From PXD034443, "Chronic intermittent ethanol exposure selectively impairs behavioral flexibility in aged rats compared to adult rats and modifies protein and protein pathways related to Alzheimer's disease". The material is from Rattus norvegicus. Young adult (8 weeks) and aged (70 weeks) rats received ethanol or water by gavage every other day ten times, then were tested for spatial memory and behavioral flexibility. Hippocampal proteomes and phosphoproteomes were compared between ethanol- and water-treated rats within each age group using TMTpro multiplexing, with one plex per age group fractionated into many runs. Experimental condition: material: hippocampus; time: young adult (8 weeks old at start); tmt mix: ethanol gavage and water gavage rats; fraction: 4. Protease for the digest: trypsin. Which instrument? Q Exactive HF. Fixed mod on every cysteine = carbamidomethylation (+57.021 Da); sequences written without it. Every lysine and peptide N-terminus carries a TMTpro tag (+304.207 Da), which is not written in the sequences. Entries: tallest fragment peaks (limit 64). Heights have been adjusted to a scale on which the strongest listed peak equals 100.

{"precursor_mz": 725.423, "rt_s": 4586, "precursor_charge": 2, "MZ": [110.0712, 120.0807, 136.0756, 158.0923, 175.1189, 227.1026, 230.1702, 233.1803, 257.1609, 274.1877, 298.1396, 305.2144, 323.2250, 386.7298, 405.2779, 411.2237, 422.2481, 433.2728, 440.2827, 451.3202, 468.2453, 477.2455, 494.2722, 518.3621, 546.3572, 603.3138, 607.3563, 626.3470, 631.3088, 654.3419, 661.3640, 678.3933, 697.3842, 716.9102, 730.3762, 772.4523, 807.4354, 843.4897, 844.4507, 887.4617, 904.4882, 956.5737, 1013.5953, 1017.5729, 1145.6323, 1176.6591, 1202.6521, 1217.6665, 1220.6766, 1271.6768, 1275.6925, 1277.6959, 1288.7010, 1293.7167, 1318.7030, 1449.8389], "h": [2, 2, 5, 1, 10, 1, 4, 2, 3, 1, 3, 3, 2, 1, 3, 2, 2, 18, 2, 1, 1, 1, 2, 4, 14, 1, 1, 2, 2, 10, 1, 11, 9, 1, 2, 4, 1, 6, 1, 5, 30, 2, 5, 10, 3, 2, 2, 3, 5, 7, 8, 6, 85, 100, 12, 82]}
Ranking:
1. QIPEALGYVR (confidence 99%)
Calculated monoisotopic mass: 1448.8312 Da | Protein: Tetratricopeptide repeat protein 7B (Ttc7b, A0A8I6A7F1) | Protein positions: 530-539 | Protein's organism: Rattus norvegicus | Observed mass: 1448.831 Da | Residues whose order the peaks leave open: none
Matched peaks: 136.0756 -> immonium Y, 158.0923 -> y(1)-NH3, 175.1189 -> y(1), 257.1609 -> y(2)-NH3, 274.1877 -> y(2), 298.1396 -> internal-PEA, 305.2144 -> tag ion, 405.2779 -> a(1), 411.2237 -> internal-IPEA, 433.2728 -> b(1), 468.2453 -> internal-PEALG, 477.2455 -> y(4)-NH3, 494.2722 -> y(4), 518.3621 -> a(2), 546.3572 -> b(2), 607.3563 -> y(5), 631.3088 -> internal-PEALGY, 661.3640 -> y(6)-NH3, 678.3933 -> y(6), 716.9102 -> prec-NH3²⁺, 772.4523 -> b(4), 807.4354 -> y(7), 843.4897 -> b(5), 887.4617 -> y(8)-NH3, 904.4882 -> y(8), 956.5737 -> b(6), 1013.5953 -> b(7), 1017.5729 -> y(9), 1176.6591 -> b(8), 1449.8389 -> prec